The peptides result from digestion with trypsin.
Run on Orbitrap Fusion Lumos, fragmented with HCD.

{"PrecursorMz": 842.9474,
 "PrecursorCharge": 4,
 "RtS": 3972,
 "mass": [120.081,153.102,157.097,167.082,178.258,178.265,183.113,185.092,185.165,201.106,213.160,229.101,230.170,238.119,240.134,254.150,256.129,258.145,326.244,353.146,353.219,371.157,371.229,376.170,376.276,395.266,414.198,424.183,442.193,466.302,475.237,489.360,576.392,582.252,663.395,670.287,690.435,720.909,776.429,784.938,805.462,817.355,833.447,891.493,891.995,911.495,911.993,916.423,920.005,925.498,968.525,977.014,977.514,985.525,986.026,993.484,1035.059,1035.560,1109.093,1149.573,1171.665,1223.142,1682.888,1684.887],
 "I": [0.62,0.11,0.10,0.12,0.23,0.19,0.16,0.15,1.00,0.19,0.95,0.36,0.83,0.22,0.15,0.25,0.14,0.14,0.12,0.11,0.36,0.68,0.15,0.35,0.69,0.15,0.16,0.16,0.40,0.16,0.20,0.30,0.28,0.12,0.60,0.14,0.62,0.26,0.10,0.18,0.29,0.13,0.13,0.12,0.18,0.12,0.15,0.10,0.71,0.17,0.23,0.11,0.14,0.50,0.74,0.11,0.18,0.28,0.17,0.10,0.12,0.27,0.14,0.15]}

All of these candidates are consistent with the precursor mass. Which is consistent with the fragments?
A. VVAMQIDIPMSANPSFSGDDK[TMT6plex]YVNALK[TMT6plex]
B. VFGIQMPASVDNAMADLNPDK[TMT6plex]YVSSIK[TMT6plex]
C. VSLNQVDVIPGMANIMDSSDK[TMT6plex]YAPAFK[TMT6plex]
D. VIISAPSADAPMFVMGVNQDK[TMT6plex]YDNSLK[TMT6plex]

Answer D: VIISAPSADAPMFVMGVNQDK[TMT6plex]YDNSLK[TMT6plex].

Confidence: 99%
Assignments: 120.081 is imm(F); 157.097 is internal-GV; 167.082 is internal-PS-H2O; 185.092 is internal-PS; 185.165 is a2+; 201.106 is internal-PM-CO; 213.160 is b2+; 229.101 is internal-PM; 230.170 is cleaved tag; 238.119 is internal-SAP-H2O; 256.129 is internal-SAP; 326.244 is b3+; 371.157 is internal-PSAD; 376.170 is internal-PMF; 376.276 is y1+; 395.266 is b4-H2O+; 442.193 is internal-PSADA; 466.302 is b5-H2O+; 475.237 is internal-PMFV; 489.360 is y2+; 576.392 is y3+; 663.395 is y7++; 690.435 is y4+; 720.909 is y8++; 776.429 is y9-NH3++; 784.938 is y9++; 805.462 is y5+; 833.447 is y10-NH3++; 891.493 is y11++; 891.995 is y11++ 13C; 911.495 is y12-NH3++; 911.993 is y12-NH3++ 13C; 920.005 is y12++; 925.498 is b10+; 968.525 is y6+; 977.014 is y13-NH3++; 977.514 is y13-NH3++ 13C; 985.525 is y13++; 986.026 is y13++ 13C; 1035.059 is y14++; 1035.560 is y14++ 13C; 1684.887 is p++